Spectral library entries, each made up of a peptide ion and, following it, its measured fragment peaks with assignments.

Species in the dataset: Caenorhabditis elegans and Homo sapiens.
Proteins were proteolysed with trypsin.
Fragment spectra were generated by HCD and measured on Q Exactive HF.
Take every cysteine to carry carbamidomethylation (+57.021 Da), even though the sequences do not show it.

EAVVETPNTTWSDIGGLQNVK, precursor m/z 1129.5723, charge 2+
173.093: 9 a2
201.087: 49 b2
212.103: 11 internal PN
226.118: 10
229.118: 22 internal VE
230.077: 13
233.165: 55
254.150: 13
261.159: 72
276.135: 10
278.114: 17
282.145: 18 b3-18
283.142: 9
300.155: 69 b3
302.135: 11
313.150: 13 internal TPN
330.168: 15 internal VET
353.220: 10
360.224: 9 y3
362.204: 24
377.148: 12
381.214: 11 b4-18
393.140: 35
399.225: 15 b4
401.202: 9
429.194: 15
431.174: 9
488.282: 11 y4
512.231: 14
525.269: 25
528.270: 11 b5
530.247: 14
540.201: 12
608.276: 9
611.304: 10 b6-18
640.295: 14
658.392: 12 y6
715.412: 43 y7
727.326: 26
802.338: 8
815.417: 12 y15(2+)
828.498: 29 y8
840.413: 14 b8
841.416: 15 b8 13C
943.524: 13 y9
956.439: 10
1027.475: 12
1030.555: 31 y10
1142.507: 12
1216.633: 25 y11
1257.534: 14
1317.673: 17 y12
1327.569: 13
1328.570: 27
1418.726: 12 y13
1439.613: 15
1532.767: 9 y14
1603.700: 9
1604.695: 12
1612.807: 11 y15-17
1629.823: 100 y15
1719.725: 9
1730.872: 24 y16
1859.932: 15 y17
Reliability: very high

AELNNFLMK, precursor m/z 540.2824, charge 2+
84.045: 8 Imm-E-18
84.081: 8 Imm-K-17
86.097: 81 Imm-L/I
101.072: 4
102.055: 30 Imm-E
104.053: 6 Imm-M
110.072: 9
116.071: 4
120.081: 16 Imm-F
128.071: 3
129.103: 21 y1-18
130.087: 16 y1-17
136.076: 7
143.082: 4
143.118: 5
147.113: 34 y1
155.082: 24
159.091: 3
161.092: 3
169.134: 4
173.092: 100 a2
173.128: 7
175.119: 4
183.113: 5
183.149: 3
189.087: 5
197.129: 10
199.180: 13
201.066: 4
201.087: 64 b2
201.123: 6
209.104: 3
210.054: 7
215.139: 8
221.128: 4
227.175: 7
228.135: 9 internal LN
229.093: 13 internal NN
260.143: 3 y2-18
261.158: 4 internal FL
262.118: 7 internal NF
278.153: 22 y2
342.177: 10 internal LNN
359.135: 4
375.203: 7 internal NFL
376.162: 24 internal NNF
391.238: 11 y3
444.226: 5
453.211: 3
461.251: 6
472.219: 8
489.245: 14 internal LNNF
538.310: 9 y4
584.350: 6
600.281: 3
602.333: 4
652.352: 9 y5
749.361: 6 y6-17
766.391: 26 y6
781.474: 5
791.430: 5
852.509: 6
879.478: 23 y7
890.490: 3
Reliability: very high